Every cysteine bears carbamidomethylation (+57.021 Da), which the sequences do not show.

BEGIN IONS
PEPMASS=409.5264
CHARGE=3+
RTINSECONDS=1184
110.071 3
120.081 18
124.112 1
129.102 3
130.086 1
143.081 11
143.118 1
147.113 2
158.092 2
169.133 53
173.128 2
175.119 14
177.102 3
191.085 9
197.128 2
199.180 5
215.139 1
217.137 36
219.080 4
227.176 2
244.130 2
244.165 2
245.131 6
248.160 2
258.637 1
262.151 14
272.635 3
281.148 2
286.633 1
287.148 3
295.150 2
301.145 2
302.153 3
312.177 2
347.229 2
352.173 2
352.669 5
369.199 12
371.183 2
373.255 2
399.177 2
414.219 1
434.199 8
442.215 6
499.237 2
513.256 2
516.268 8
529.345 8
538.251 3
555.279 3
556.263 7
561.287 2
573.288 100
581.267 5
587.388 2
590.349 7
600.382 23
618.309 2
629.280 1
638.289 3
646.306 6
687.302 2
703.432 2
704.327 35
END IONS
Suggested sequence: GRGGNFGFGDSR, very high, 99%
Modifications: none
Formula: C51H75N19O17
Source protein: Heterogeneous nuclear ribonucleoproteins A2/B1 (HNRNPA2B1, P22626)
Cleavage: one end was not made by the enzyme
Ions assigned: [(120.081, "imm. F"), (158.092, "y(1)-NH3"), (175.119, "y(1)"), (262.151, "y(2)"), (286.633, "b(6)-NH3 2+"), (414.219, "a(5)"), (434.199, "y(4)"), (442.215, "b(5)"), (581.267, "y(5)"), (618.309, "a(7)"), (629.280, "b(7)-NH3"), (638.289, "y(6)"), (646.306, "b(7)")]

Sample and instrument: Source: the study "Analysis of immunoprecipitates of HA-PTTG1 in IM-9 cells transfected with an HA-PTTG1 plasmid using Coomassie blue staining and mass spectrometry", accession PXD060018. Species of origin: Homo sapiens. Experimental condition: strain: IM-9; material: cells; genotype: overexpression of HA-PTTG1; treatment: anti-HA immunoprecipitation (bait HA-PTTG1); extract: anti-HA agarose immunoprecipitate, SDS-PAGE gel bands. Protein cleavage by trypsin. Which instrument and fragmentation? LTQ Orbitrap and HCD.